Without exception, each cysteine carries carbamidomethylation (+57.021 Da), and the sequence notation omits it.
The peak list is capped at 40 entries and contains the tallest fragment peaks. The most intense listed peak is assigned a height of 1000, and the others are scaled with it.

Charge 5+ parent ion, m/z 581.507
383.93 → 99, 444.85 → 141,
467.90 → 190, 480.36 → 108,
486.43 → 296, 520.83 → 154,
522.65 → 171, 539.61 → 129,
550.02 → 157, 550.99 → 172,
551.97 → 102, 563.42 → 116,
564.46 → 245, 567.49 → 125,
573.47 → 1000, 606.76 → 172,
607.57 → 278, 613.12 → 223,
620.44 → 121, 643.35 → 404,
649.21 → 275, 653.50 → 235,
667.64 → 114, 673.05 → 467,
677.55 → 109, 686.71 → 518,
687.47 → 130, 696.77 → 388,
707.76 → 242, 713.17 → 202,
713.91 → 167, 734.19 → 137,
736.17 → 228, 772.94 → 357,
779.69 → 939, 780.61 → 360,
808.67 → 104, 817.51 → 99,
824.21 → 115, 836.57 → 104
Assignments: 573.47: y15 3+; 686.71: y11 2+; 673.05: b13 2+; 696.77: y19 3+; 824.21: y14 2+; 817.51: b7
Rank 1: FTQLVDIAAQVASGMGYLEENKLIHR (90%)
Mods: none
Molecular formula: C129H207N35O39S
Calculated monoisotopic mass: 2902.5011 Da
Precursor neutral mass: 2902.499 Da
Stretches of unproven order: F1-I7, A8-V11, G14-M15, G16-R26

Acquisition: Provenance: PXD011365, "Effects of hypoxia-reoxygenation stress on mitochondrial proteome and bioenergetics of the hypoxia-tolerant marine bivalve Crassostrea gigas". organism=Magallana gigas. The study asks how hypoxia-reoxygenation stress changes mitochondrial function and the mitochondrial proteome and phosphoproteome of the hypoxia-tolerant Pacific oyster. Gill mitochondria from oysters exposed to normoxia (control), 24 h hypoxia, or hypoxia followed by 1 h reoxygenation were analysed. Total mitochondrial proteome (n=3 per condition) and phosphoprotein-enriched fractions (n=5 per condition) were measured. Experimental condition: material: gill mitochondria; extract: phosphoprotein-enriched mitochondrial proteins. For digestion, trypsin was used. MS2 resolution: low (0.5 m/z tolerance).